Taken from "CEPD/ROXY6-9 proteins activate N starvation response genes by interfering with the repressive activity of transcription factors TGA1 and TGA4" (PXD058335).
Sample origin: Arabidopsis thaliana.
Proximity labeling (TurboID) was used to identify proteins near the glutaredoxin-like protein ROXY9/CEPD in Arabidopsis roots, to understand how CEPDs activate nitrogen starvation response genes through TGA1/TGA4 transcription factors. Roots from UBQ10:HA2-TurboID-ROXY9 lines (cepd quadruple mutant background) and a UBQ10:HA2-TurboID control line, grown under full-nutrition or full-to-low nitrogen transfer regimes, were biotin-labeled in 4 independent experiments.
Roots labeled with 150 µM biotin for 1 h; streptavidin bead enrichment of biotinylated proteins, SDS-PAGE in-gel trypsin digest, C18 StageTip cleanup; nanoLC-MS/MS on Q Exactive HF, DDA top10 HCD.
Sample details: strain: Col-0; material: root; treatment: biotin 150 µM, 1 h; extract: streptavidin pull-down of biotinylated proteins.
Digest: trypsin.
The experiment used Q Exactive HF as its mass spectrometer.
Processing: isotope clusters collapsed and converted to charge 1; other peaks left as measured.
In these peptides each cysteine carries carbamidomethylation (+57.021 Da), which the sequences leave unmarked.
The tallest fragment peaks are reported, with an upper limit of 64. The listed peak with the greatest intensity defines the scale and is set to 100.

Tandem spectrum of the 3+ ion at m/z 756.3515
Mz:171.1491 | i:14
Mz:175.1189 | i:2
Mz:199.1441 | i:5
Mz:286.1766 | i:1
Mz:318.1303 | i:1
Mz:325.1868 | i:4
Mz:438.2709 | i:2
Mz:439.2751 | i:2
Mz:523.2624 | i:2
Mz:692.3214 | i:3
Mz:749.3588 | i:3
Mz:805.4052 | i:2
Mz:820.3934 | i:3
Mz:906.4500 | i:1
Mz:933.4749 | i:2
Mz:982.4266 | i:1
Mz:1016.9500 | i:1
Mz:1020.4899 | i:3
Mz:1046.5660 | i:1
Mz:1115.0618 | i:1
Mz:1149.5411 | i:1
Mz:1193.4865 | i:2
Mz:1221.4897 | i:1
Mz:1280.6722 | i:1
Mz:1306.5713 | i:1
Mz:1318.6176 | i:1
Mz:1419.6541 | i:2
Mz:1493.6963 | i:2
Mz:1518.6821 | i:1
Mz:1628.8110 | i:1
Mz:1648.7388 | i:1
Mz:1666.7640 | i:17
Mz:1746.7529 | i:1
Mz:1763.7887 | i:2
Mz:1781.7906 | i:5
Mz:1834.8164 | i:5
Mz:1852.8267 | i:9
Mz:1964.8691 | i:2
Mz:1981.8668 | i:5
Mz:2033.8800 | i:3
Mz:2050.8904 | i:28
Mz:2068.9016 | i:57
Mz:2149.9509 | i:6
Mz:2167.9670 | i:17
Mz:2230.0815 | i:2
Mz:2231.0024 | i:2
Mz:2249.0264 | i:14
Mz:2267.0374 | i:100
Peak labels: {"2267.04": "parent", "2068.90": "y18", "2050.89": "y18-H2O", "2167.97": "y19", "171.15": "a2", "1852.83": "y16", "2149.95": "y19-H2O", "199.14": "b2", "1981.87": "y17", "1781.79": "y15", "1834.82": "y16-H2O", "820.39": "y7", "749.36": "y6", "1763.79": "y15-H2O", "175.12": "y1", "933.47": "y8", "523.26": "y4", "1193.49": "a11", "1280.67": "y11", "982.43": "y17-H2O++", "1628.81": "y14", "1221.49": "b11", "1518.68": "b14", "286.18": "b3", "1046.57": "y9"}
Best hit: VVSEADGYQPHLIAPEQGYR with a calcium ion in place of two protons (+37.947 Da) (unlocalised) - strong, 90%
From protein: Phragmoplastin DRP1C (DRP1C, Q8LF21)
Protein positions: 390-409